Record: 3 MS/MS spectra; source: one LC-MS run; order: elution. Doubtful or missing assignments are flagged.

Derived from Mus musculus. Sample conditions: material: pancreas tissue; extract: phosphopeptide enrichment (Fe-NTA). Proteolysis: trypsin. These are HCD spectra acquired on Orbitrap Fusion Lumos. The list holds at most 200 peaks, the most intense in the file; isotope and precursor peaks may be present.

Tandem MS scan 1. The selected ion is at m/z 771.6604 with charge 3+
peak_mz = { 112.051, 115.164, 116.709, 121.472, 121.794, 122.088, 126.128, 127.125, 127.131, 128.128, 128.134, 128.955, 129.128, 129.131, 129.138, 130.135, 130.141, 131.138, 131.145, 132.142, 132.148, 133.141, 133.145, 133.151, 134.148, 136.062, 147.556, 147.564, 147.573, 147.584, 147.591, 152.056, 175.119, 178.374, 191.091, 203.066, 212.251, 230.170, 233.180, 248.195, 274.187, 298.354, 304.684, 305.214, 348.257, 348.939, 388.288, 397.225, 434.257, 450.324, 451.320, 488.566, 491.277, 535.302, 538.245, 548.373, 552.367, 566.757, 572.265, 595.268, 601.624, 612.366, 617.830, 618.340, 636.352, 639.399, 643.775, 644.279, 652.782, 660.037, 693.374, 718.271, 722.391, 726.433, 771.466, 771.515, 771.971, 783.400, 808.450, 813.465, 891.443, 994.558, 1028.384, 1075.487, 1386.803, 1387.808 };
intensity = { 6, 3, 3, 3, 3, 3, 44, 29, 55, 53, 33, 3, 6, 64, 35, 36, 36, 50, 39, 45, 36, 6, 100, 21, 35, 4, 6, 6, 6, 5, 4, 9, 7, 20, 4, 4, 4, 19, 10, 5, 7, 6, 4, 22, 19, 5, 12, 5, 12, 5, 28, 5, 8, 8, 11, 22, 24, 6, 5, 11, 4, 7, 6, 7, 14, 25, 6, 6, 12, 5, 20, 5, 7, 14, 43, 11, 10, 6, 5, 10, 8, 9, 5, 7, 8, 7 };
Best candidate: [+304.2071]-ETTGS[+79.9663]ES[+79.9663]DGGDSSSTK[+304.2071]
Confidence: very high, 98%
Peak annotations: {"126.128": "tag reporter", "127.125": "tag reporter", "127.131": "tag reporter", "128.128": "tag reporter", "128.134": "tag reporter", "129.128": "tag reporter", "129.131": "tag reporter", "129.138": "tag reporter", "130.135": "tag reporter", "130.141": "tag reporter", "131.138": "tag reporter", "131.145": "tag reporter", "132.142": "tag reporter", "132.148": "tag reporter", "133.141": "tag reporter", "133.145": "tag reporter", "133.151": "tag reporter", "134.148": "tag reporter", "305.214": "tag ion", "434.257": "b1", "451.320": "y1", "535.302": "b2", "552.367": "y2", "618.340": "b3-H2O", "636.352": "b3", "639.399": "y3", "693.374": "b4", "726.433": "y4", "813.465": "y5", "891.443": "b6-H3PO4"}

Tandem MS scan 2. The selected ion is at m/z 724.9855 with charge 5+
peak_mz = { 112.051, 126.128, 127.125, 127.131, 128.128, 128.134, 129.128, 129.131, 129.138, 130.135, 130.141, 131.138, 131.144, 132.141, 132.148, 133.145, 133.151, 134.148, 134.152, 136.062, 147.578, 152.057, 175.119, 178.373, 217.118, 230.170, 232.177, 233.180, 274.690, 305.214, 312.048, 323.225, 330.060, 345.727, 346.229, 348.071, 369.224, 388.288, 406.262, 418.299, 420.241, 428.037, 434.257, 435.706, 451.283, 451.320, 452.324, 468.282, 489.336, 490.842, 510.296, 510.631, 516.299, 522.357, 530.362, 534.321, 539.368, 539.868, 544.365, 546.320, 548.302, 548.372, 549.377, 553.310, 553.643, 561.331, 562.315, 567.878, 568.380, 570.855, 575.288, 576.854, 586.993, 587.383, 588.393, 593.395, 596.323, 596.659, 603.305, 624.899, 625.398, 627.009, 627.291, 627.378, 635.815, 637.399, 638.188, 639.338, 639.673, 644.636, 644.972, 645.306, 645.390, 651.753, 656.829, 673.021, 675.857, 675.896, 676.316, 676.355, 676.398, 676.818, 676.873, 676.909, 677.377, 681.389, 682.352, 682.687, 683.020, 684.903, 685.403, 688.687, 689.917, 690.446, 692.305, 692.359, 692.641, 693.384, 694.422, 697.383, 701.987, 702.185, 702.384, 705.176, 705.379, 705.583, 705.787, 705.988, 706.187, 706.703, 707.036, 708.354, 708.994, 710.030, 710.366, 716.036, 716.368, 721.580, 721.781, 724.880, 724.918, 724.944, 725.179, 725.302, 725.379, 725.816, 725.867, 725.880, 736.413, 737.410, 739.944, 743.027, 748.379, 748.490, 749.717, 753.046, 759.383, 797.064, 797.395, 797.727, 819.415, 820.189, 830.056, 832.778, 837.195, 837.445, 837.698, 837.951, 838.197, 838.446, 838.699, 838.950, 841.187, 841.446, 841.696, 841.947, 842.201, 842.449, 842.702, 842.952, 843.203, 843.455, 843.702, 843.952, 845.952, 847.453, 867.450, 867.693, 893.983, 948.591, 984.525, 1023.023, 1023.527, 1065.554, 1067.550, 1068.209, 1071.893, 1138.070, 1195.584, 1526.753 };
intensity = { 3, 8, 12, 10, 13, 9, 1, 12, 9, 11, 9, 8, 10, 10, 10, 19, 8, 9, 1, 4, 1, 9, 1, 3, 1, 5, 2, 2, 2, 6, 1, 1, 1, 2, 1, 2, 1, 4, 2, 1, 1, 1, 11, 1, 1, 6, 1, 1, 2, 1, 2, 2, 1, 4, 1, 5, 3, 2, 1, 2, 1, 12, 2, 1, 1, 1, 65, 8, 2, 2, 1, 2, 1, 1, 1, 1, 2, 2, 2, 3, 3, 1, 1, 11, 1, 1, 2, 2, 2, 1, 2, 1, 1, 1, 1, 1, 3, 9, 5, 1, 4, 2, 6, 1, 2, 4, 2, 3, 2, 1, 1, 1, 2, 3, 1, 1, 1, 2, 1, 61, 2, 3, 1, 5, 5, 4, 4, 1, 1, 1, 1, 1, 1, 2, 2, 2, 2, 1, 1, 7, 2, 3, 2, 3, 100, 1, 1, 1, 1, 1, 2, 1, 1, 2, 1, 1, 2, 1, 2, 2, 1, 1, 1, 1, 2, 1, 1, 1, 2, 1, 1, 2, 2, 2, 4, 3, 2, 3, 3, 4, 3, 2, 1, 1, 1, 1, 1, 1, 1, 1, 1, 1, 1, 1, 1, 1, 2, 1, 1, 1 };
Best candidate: [+304.2071]-RPPK[+304.2071]GEEGS[+79.9663]EEEETENGPK[+304.2071]PK[+304.2071]
Confidence: high, 90%
Peak annotations: {"126.128": "tag reporter", "127.125": "tag reporter", "127.131": "tag reporter", "128.128": "tag reporter", "128.134": "tag reporter", "129.128": "tag reporter", "129.131": "tag reporter", "129.138": "tag reporter", "130.135": "tag reporter", "130.141": "tag reporter", "131.138": "tag reporter", "131.144": "tag reporter", "132.141": "tag reporter", "132.148": "tag reporter", "133.145": "tag reporter", "133.151": "tag reporter", "134.148": "tag reporter", "134.152": "tag reporter", "274.690": "y2²⁺", "305.214": "tag ion", "451.320": "y1", "452.324": "y1 iso1", "468.282": "b7³⁺", "490.842": "y3²⁺", "530.362": "y2-H2O", "539.368": "y4²⁺", "539.868": "y4²⁺ iso1", "544.365": "b4²⁺", "548.372": "y2", "549.377": "y2 iso1", "567.878": "y5²⁺", "568.380": "y5²⁺ iso1", "624.899": "y6²⁺", "625.398": "y6²⁺ iso1", "637.399": "b6²⁺", "721.580": "p-NH3⁵⁺", "721.781": "p-NH3⁵⁺ iso1", "739.944": "y8²⁺", "893.983": "b11-H3PO4²⁺", "1023.023": "b13-H3PO4²⁺", "1023.527": "b13-H3PO4²⁺ iso1", "1138.070": "b15-H3PO4²⁺"}

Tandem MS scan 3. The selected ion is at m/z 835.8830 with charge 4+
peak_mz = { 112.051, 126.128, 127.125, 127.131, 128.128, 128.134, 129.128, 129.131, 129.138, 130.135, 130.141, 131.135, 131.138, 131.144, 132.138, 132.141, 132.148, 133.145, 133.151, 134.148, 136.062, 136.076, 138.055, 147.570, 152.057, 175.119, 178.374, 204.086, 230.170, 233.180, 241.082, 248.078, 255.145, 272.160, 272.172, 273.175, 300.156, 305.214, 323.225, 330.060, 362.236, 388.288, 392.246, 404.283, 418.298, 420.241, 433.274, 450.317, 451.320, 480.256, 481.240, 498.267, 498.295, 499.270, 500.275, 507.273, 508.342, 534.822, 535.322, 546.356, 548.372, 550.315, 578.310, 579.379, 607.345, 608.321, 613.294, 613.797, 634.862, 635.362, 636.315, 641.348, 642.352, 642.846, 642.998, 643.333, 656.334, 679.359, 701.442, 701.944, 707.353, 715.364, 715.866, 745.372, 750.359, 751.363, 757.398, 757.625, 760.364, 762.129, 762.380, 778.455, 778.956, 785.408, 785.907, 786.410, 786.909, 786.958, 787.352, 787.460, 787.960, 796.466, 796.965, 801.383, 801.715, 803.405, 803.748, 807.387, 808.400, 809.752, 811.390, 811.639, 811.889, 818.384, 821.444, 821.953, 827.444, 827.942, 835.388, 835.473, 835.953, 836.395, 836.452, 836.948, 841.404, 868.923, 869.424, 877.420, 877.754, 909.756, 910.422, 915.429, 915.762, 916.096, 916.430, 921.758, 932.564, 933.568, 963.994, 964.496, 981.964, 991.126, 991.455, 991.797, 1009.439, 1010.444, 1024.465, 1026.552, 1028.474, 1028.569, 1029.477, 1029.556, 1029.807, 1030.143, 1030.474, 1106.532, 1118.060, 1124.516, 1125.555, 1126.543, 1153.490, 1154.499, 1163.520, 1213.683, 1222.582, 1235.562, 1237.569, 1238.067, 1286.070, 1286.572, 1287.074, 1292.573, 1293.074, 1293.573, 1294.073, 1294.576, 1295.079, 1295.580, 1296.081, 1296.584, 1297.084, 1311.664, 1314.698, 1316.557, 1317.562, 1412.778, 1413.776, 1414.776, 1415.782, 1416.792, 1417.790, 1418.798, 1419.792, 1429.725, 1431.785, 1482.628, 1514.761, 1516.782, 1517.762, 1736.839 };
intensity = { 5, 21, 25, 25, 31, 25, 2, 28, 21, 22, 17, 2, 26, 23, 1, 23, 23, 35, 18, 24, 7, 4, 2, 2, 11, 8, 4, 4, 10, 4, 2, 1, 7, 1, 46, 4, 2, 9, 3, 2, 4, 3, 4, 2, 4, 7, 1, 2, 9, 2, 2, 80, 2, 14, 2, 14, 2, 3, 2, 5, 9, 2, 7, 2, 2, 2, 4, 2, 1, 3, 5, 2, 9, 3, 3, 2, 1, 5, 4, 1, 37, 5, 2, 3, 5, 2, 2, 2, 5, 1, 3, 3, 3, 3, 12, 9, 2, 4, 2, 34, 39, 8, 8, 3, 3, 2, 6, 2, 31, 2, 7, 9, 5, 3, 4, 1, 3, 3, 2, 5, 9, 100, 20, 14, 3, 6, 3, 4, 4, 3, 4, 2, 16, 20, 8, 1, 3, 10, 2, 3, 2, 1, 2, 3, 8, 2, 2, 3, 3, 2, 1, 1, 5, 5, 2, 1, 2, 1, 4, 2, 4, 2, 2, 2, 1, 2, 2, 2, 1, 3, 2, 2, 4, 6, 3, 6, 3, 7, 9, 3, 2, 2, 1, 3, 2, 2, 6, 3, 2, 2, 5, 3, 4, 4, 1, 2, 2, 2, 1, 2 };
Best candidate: [+304.2071]-DSENSGDSGYPSEK[+304.2071]RS[+79.9663]DLDDPEPR
Confidence: low, 50%
Other contenders: [+304.2071]-DSENSGDSGYPS[+79.9663]EK[+304.2071]RSDLDDPEPR (low, 45%)
Peak annotations, assuming the first: {"126.128": "tag reporter", "127.125": "tag reporter", "127.131": "tag reporter", "128.128": "tag reporter", "128.134": "tag reporter", "129.128": "tag reporter", "129.131": "tag reporter", "129.138": "tag reporter", "130.135": "tag reporter", "130.141": "tag reporter", "131.135": "tag reporter", "131.138": "tag reporter", "131.144": "tag reporter", "132.138": "tag reporter", "132.141": "tag reporter", "132.148": "tag reporter", "133.145": "tag reporter", "133.151": "tag reporter", "134.148": "tag reporter", "136.076": "imm Y", "175.119": "y1", "255.145": "y2-NH3", "272.172": "y2", "273.175": "y2 iso1", "305.214": "tag ion", "392.246": "a1", "420.241": "b1", "480.256": "y4-H2O", "481.240": "y4-NH3", "498.267": "y4", "499.270": "y4 iso1", "500.275": "y4 iso2", "507.273": "b2", "608.321": "a3", "613.294": "y5", "636.315": "b3", "750.359": "b4", "751.363": "b4 iso1", "811.390": "p-H3PO4⁴⁺", "811.639": "p-H3PO4⁴⁺ iso1", "811.889": "p-H3PO4⁴⁺ iso2", "841.404": "y7", "963.994": "y14-H3PO4²⁺", "964.496": "y14-H3PO4²⁺ iso1", "1009.439": "b7", "1010.444": "b7 iso1", "1153.490": "b9", "1154.499": "b9 iso1", "1316.557": "b10", "1317.562": "b10 iso1", "1482.628": "b12-H2O"}